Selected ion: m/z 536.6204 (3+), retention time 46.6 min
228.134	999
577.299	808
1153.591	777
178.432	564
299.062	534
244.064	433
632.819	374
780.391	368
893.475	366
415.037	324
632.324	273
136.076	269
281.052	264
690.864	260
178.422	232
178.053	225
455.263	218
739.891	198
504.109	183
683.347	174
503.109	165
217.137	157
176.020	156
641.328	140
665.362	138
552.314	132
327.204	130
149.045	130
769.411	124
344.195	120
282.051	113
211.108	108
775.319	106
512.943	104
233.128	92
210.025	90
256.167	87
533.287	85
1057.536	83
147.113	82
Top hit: [Formyl]-AKVQPYLDDFQKK
P(correct): 70%
Close rivals: AK[Formyl]VQPYLDDFQKK (prob. 20%)
The fragments leave the site open.
Fragment ions, assuming the first: 147.11 y1, 665.36 y5, 780.39 y6, 893.48 y7, 1153.59 y9, 577.30 y9++, 641.33 y10++, 690.86 y11++, 228.13 b2, 327.20 b3, 455.26 b4, 552.31 b5, 632.32 y10-H2O++, 632.82 y10-NH3++, 211.11 b2-NH3, 136.08 Y immonium

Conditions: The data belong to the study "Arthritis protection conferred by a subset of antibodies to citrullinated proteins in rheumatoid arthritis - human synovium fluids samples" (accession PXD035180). Species of origin: Homo sapiens. Experimental condition: material: synovial fluid, immunoprecipitated; clinical group: rheumatoid arthritis. Digestion enzyme: trypsin. Instrument: Orbitrap Fusion Lumos, HCD.